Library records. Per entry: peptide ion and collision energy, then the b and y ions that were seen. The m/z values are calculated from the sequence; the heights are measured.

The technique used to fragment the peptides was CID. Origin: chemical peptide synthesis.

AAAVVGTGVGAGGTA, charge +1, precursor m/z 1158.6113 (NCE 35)
376.18 1 y5
412.26 3 b5
433.20 5 y6
469.28 4 b6
532.27 10 y7
570.32 3 b7
589.29 26 y8
627.35 21 b8
690.34 24 y9
726.41 53 b9
747.36 100 y10
783.44 16 b10
846.43 59 y11
854.47 56 b11
911.49 31 b12
945.50 19 y12
968.52 33 b13
1016.54 14 y13
1069.56 89 b14
1087.57 1 y14

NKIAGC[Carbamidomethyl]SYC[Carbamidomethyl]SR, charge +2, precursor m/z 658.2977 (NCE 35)
242.65 1 b5^2
243.15 12 b2
262.15 1 y2
322.66 2 b6^2
336.64 1 y5^2
356.23 25 b3
366.18 1 b7^2
422.18 3 y3
427.27 12 b4
445.17 1 y7^2
447.71 1 b8^2
484.29 2 b5
537.23 1 y9^2
571.24 1 b10^2
585.24 4 y4
601.28 9 y10^2
644.32 3 b6
672.28 7 y5
731.35 2 b7
832.31 8 y6
889.33 42 y7
894.41 2 b8
960.37 100 y8
1054.44 1 b9
1073.45 47 y9
1141.48 1 b10
1201.55 1 y10

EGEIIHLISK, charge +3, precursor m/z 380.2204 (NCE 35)
147.11 1 y1
187.07 1 b2
230.66 1 y4^2
234.14 2 y2
299.19 25 y5^2
316.11 3 b3
340.17 1 b6^2
347.23 1 y3
355.73 100 y6^2
396.72 1 b7^2
412.27 93 y7^2
429.20 1 b4
453.26 1 b8^2
460.31 1 y4
476.79 4 y8^2
505.31 1 y9^2
542.28 1 b5
597.37 1 y5

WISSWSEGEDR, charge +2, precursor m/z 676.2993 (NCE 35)
290.15 3 y2
300.17 14 b2
303.13 1 y5^2
387.20 5 b3
419.19 1 y3
439.69 1 y7^2
474.23 1 b4
476.21 11 y4
483.20 1 y8^2
526.72 2 y9^2
583.26 1 y10^2
605.25 7 y5
660.31 5 b5
692.28 30 y6
747.35 1 b6
876.39 2 b7
878.36 11 y7
933.41 1 b8
965.40 14 y8
1052.43 100 y9
1062.45 2 b9
1165.51 2 y10
1177.48 1 b10

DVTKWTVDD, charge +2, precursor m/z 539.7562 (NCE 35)
215.10 30 b2
249.07 43 y2
316.15 9 b3
348.14 13 y3
366.19 1 b6^2
382.18 1 y6^2
432.71 4 y7^2
444.25 10 b4
449.19 10 y4
473.24 27 b8^2
482.24 3 y8^2
630.32 16 b5
635.27 22 y5
731.37 37 b6
763.36 14 y6
830.44 77 b7
864.41 100 y7
945.47 17 b8
963.48 1 y8

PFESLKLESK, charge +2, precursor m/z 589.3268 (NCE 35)
234.14 55 y2
245.13 36 b2
359.23 4 y6^2
363.19 12 y3
374.17 33 b3
402.74 5 y7^2
408.24 5 b7^2
461.20 51 b4
467.27 12 y8^2
476.27 43 y4
516.27 24 b9^2
540.80 75 y9^2
574.29 42 b5
604.37 36 y5
702.38 28 b6
717.45 20 y6
804.48 66 y7
815.47 15 b7
933.53 100 y8
944.51 100 b8
1031.54 31 b9
1080.59 20 y9

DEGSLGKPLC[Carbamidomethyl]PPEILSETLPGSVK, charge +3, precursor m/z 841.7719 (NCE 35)
245.08 1 b2
246.18 1 y2
302.10 1 b3
333.21 2 y3
344.17 1 b7^2
351.21 1 y7^2
389.13 2 b4
390.23 2 y4
392.70 1 b8^2
415.73 1 y8^2
449.24 1 b9^2
459.25 1 y9^2
487.29 57 y5
502.21 4 b5
515.79 1 y10^2
529.25 3 b10^2
559.24 3 b6
572.33 1 y11^2
577.78 2 b11^2
600.37 24 y6
626.31 1 b12^2
685.38 1 y13^2
687.33 9 b7
690.83 14 b13^2
701.42 29 y7
733.91 100 y14^2
784.38 2 b8
813.92 15 y15^2
830.46 23 y8
847.43 2 b16^2
870.47 1 y16^2
897.47 9 b9
917.49 48 y9
918.99 24 y17^2
983.04 3 y18^2
1011.55 28 y19^2
1030.58 28 y10
1057.50 47 b10
1068.09 14 y20^2
1096.05 2 b21^2
1111.61 3 y21^2
1139.57 23 b22^2
1140.12 23 y22^2
1143.66 6 y11
1154.55 2 b11
1189.10 4 b23^2
1204.64 1 y23^2
1251.60 1 b12
1272.70 1 y12
1369.76 7 y13
1380.65 1 b13
1466.81 3 y14
1493.73 1 b14
1606.81 1 b15
1739.92 1 y16

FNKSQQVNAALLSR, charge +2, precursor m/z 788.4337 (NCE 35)
262.12 13 b2
262.15 13 y2
375.24 12 y3
390.21 6 b3
422.26 1 y8^2
473.74 1 b8^2
477.25 11 b4
486.29 1 y9^2
488.32 20 y4
509.26 2 b9^2
550.31 1 y10^2
559.36 20 y5
593.83 1 y11^2
601.32 3 b11^2
605.30 10 b5
630.39 14 y6
657.86 100 b12^2
657.88 100 y12^2
701.38 1 b13^2
714.90 23 y13^2
733.36 16 b6
744.44 68 y7
832.43 20 b7
843.50 38 y8
946.47 4 b8
971.56 40 y9
1017.51 8 b9
1088.55 10 b10
1099.62 44 y10
1186.65 86 y11
1201.63 11 b11
1314.72 16 b12
1314.75 16 y12
1401.75 5 b13
1428.79 1 y13